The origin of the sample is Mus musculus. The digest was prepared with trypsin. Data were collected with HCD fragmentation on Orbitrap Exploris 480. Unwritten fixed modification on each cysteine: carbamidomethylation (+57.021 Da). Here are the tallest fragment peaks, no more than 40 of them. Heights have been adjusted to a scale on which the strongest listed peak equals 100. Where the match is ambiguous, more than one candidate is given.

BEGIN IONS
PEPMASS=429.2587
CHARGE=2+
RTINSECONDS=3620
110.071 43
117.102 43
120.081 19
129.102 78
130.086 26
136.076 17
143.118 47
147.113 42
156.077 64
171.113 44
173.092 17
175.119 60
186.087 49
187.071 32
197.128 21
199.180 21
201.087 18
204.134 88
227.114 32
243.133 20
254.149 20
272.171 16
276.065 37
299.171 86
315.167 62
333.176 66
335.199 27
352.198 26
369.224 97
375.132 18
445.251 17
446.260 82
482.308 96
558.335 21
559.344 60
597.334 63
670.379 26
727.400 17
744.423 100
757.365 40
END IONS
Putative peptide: LGQIIEGK
Chance of being right: 0.99
PTMs: none
Calculated mass: 856.5018 Da
Bond coverage: 7 of 7
Taxon: Mus musculus
Neutral mass: 856.503 Da
Residues the ladder does not order: none
Assigned peaks:
y1-H2O 129.102
y1-NH3 130.086
a2 143.118
y1 147.113
b2 171.113
internal GQ 186.087
internal EG 187.071
y2 204.134
internal IE 243.133
b3 299.171
y3-H2O 315.167
y3 333.176
y6-H2O²⁺ 335.199
y4 446.260
y5 559.344
y6-NH3 670.379
y7-NH3 727.400
y7 744.423